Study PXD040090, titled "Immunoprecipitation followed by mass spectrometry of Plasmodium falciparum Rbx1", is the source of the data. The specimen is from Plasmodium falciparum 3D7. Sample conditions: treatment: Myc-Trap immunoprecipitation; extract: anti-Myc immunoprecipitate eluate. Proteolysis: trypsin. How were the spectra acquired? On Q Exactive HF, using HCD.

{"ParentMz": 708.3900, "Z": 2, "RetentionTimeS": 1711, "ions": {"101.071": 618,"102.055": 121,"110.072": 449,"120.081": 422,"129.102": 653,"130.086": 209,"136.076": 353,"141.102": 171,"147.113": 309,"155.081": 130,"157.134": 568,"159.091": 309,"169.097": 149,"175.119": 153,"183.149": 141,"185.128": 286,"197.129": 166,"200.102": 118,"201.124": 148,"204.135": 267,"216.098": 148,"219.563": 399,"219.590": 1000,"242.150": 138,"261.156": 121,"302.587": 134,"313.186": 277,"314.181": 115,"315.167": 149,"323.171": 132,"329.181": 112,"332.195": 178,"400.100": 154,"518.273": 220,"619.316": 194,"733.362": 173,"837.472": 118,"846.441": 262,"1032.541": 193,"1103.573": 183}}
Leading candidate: ALQASVLNTWQGK
Assignment confidence: 0.90
Formula: C63H102N18O19 | Monoisotopic mass: 1414.7569 Da | Error: +6.1 ppm | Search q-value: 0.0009 | Protein: Fructose-bisphosphate aldolase (FBPA, Q7KQL9) | Residues: 311-323 | Stretches of unproven order: A1-L2, S5-V6
What each peak is:
| m/z | ion |
|---|---|
| 129.10 | y1-H2O |
| 101.07 | imm Q |
| 157.13 | a2 |
| 159.09 | imm W |
| 147.11 | y1 |
| 185.13 | b2 |
| 313.19 | b3 |
| 204.14 | y2 |
| 846.44 | y7 |
| 518.27 | y4 |
| 130.09 | y1-NH3 |
| 619.32 | y5 |
| 1032.54 | y9 |
| 1103.57 | y10 |
| 332.20 | y3 |
| 733.36 | y6 |
| 315.17 | y3-NH3 |
| 314.18 | y3-H2O |
| 329.18 | internal LNT |